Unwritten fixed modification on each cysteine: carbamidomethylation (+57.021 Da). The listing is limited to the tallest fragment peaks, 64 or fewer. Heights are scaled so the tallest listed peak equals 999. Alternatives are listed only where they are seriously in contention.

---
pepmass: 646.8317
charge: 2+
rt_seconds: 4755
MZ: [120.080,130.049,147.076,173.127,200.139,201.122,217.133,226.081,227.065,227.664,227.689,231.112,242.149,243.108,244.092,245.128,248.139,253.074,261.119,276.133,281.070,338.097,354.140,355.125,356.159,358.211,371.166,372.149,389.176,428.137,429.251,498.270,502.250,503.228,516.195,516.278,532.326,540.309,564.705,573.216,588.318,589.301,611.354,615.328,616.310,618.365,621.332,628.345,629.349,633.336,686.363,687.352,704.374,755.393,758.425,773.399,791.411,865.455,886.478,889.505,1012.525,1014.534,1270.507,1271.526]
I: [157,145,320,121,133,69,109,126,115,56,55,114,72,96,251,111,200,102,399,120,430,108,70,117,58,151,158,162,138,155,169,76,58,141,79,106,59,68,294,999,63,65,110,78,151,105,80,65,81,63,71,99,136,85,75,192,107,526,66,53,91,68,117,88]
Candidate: QFPFLASIQNQ, 99%
Precursor error: -5.6 ppm; Share of listed intensity explained: 43%; Bonds covered: 7 of 10; Source protein: Azurocidin (AZU1, P20160); Measured neutral mass: 1291.649 Da; Termini: one end was not made by the enzyme; Order not shown by the fragments: Q1-F2, P3-L5
Peak annotations: 147.076 y1; 261.119 y2; 389.176 y3; 276.133 b2; 633.336 b5; 704.374 b6; 791.411 b7; 130.049 y1-NH3; 243.108 y2-H2O; 244.092 y2-NH3; 371.166 y3-H2O; 372.149 y3-NH3; 755.393 y7-H2O; 356.159 b3-NH3; 502.250 b4-H2O; 503.228 b4-NH3; 615.328 b5-H2O; 616.310 b5-NH3; 686.363 b6-H2O; 687.352 b6-NH3; 773.399 b7-H2O; 886.478 b8-H2O; 1014.534 b9-H2O; 248.139 a2; 358.211 int. PFL; 429.251 int. PFLA; 516.278 int. PFLAS; 120.080 F immonium

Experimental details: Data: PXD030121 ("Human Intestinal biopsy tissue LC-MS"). The sample is from Homo sapiens. Sample details: material: colon biopsy tissue; clinical group: severe ulcerative colitis; treatment: none (no infliximab history). Proteins were proteolysed with trypsin. Recorded with HCD fragmentation (instrument: Orbitrap Exploris 480).